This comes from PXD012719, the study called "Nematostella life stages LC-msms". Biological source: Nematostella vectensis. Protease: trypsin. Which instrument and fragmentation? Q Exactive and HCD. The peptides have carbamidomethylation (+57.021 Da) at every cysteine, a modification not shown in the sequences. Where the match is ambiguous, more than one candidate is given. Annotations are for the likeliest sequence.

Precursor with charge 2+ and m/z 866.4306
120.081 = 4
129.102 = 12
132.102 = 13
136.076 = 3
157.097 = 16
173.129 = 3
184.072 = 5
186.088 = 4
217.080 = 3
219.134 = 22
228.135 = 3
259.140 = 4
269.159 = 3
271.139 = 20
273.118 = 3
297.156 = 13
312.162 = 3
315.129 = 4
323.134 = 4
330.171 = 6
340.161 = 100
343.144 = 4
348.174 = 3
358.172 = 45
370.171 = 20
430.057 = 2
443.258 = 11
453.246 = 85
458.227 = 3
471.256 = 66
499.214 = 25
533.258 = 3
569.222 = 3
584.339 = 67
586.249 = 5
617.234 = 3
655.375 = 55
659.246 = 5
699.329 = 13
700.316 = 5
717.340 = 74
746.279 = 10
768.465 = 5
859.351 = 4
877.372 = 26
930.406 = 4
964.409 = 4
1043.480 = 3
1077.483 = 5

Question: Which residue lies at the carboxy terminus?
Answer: L/I, leucine or isoleucine.

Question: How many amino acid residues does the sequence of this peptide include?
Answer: It has 16 residues.

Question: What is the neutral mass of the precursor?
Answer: Result 1730.847 Da; calc: (m/z − 1.00728) × 2.

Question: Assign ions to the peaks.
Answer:
| m/z | ion |
|---|---|
| 132.102 | y1 +L |
| 219.134 | y2 +S |
| 348.174 | y3 +E |
| 533.258 | y5 +GQ |
| 717.340 | y7 +PS |
| 877.372 | y8 +C |
| 964.409 | y9 +S |
| 1077.483 | y10 +L |
| 157.097 | b1 +(carb)-L |
| 271.139 | b2 +N |
| 358.172 | b3 +S |
| 471.256 | b4 +I |
| 584.339 | b5 +L |
| 655.375 | b6 +A |
| 768.465 | b7 +L |
| 458.227 | y4-H2O |
| 699.329 | y7-H2O |
| 700.316 | y7-NH3 |
| 859.351 | y8-H2O |
| 340.161 | b3-H2O |
| 453.246 | b4-H2O |
| 129.102 | a1 |
| 443.258 | a4 |
| 186.088 | int. GQ |
| 217.080 | int. ES |
| 273.118 | int. SGQ |
| 315.129 | int. GQE |
| 370.171 | int. PSGQ |
| 499.214 | int. PSGQE |
| 586.249 | int. PSGQES |

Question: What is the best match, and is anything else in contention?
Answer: (carb)-LNSILALSCPSGQESL, 90%

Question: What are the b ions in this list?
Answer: b1, b2, b3, b4, b5, b6 and b7.

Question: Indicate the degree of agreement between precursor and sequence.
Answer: Theory gives m/z 866.4327; the error is then -2.5 ppm.

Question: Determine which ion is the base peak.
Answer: The ion b3-H2O gives the peak at m/z 340.161; it corresponds to the first 3 residues (LNS), charge 1+ after loss of water.

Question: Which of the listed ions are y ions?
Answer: y1, y2, y3, y5, y7, y8, y9 and y10.